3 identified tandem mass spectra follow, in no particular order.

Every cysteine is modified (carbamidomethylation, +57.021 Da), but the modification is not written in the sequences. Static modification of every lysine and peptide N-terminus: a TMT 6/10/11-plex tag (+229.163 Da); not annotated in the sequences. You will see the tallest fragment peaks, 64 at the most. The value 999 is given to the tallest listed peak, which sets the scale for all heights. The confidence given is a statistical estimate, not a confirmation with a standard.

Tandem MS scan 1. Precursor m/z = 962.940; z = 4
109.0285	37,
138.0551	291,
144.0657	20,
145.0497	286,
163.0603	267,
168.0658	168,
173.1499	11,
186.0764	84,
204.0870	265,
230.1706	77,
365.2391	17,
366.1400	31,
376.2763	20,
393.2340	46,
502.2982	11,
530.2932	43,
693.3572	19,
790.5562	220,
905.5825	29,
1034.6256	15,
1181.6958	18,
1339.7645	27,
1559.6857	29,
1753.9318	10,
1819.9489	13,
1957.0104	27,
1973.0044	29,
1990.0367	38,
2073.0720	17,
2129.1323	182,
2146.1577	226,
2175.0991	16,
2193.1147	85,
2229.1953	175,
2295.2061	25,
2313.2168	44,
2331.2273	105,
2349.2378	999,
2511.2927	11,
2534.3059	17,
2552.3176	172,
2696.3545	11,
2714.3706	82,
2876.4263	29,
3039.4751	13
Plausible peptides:
1. YHYN[Glycan:HexNAc2Hex8]GTFEDGKK - 0.90
Chemical formula: C154[13C]12H257N22[15N]3O77 | Theoretical neutral mass: 3847.7277 Da | Backbone bonds with an ion: 9 of 11
Ion assignments:
  138.0551 oxonium HexNAc fragment
  144.0657 oxonium HexNAc fragment
  168.0658 oxonium HexNAc-2H2O
  186.0764 oxonium HexNAc-H2O
  204.0870 oxonium HexNAc
  230.1706 cleaved tag
  365.2391 a1+
  366.1400 oxonium HexHexNAc
  376.2763 y1+
  393.2340 b1+
  502.2982 a2+
  530.2932 b2+
  693.3572 b3+
  790.5562 y3+
  905.5825 y4+
  1034.6256 y5+
  1181.6958 y6+
  1339.7645 y8+
  1753.9318 y11+
  2146.1577 Y0+
  2349.2378 Y1+
  2552.3176 Y2+
  2714.3706 Y3+
  2876.4263 Y4+

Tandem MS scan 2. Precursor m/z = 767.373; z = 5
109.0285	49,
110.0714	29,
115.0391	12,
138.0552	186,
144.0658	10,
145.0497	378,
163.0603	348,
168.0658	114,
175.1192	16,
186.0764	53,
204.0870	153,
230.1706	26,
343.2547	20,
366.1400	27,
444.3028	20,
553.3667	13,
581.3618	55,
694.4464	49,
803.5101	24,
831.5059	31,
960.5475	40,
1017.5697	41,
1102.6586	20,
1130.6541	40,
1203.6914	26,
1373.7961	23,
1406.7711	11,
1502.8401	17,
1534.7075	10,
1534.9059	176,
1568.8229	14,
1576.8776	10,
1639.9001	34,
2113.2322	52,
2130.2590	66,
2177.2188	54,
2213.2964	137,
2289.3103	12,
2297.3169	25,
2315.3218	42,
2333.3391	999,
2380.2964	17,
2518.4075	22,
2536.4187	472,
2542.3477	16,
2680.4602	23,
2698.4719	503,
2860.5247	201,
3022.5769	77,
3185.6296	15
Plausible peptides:
1. LTHLHEGLPVKN[Glycan:HexNAc2Hex8]GTR - 0.90
Chemical formula: C153[13C]8H268N28[15N]2O75 | Theoretical neutral mass: 3831.8288 Da | Backbone bonds with an ion: 9 of 14
Ion assignments:
  110.0714 immonium H
  138.0552 oxonium HexNAc fragment
  144.0658 oxonium HexNAc fragment
  168.0658 oxonium HexNAc-2H2O
  175.1192 y1+
  186.0764 oxonium HexNAc-H2O
  204.0870 oxonium HexNAc
  230.1706 cleaved tag
  343.2547 b1+
  366.1400 oxonium HexHexNAc
  444.3028 b2+
  553.3667 a3+
  581.3618 b3+
  694.4464 b4+
  803.5101 a5+
  831.5059 b5+
  960.5475 b6+
  1017.5697 b7+
  1102.6586 a8+
  1130.6541 b8+
  2130.2590 Y0+
  2333.3391 Y1+
  2536.4187 Y2+
  2698.4719 Y3+
  2860.5247 Y4+
  3022.5769 Y5+

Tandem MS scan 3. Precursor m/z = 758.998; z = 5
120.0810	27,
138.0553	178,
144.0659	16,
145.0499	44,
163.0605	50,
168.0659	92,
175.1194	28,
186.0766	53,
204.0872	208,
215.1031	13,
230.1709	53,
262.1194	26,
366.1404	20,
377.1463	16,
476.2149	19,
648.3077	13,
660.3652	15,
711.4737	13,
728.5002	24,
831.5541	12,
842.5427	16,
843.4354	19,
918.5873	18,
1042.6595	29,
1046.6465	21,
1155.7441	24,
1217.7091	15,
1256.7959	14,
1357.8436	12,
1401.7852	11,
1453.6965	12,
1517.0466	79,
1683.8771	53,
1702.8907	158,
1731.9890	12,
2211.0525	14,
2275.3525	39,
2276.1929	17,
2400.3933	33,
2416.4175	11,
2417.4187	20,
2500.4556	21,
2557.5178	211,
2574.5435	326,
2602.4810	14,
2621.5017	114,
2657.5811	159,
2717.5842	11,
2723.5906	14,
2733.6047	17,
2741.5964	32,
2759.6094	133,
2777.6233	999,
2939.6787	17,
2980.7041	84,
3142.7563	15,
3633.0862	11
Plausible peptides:
1. MKLSQGN[Glycan:HexNAc2Hex5]TTLSINPVKR - 0.90
Chemical formula: C150[13C]12H279N30[15N]3O66S | Theoretical neutral mass: 3789.9524 Da | Backbone bonds with an ion: 10 of 16
Ion assignments:
  138.0553 oxonium HexNAc fragment
  144.0659 oxonium HexNAc fragment
  168.0659 oxonium HexNAc-2H2O
  175.1194 y1+
  186.0766 oxonium HexNAc-H2O
  204.0872 oxonium HexNAc
  230.1709 cleaved tag
  366.1404 oxonium HexHexNAc
  711.4737 y4-NH3+
  728.5002 y4+
  831.5541 b3+
  842.5427 y5+
  918.5873 b4+
  1042.6595 y7+
  1046.6465 b5+
  1155.7441 y8+
  1217.7091 b7+
  1256.7959 y9+
  1357.8436 y10+
  1401.7852 b9-H2O+
  2574.5435 Y0+
  2777.6233 Y1+
  2980.7041 Y2+
  3142.7563 Y3+

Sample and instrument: Sample species: Homo sapiens. Protease for the digest: trypsin. For these measurements the instrument was Q Exactive HF-X. Fragment peaks have been charge-reduced to 1+ wherever their charge could be determined.